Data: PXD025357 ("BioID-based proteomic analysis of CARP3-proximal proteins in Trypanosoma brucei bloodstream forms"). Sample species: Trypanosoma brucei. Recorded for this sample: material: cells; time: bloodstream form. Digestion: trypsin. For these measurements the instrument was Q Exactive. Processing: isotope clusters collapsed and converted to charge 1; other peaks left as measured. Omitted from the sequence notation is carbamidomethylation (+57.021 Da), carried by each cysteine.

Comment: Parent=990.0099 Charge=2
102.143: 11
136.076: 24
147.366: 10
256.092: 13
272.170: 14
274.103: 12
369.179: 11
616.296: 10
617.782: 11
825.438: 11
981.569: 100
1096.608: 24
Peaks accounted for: 136.076 [imm. Y]; 256.092 [b3-18]; 272.170 [y2]; 274.103 [b3]; 369.179 [b4-18]; 981.569 [y9]; 1096.608 [y10]
Rank 1: DASLYSFVDPSLLAEVPR (0.60)
Precursor neutral mass: 1978.005 Da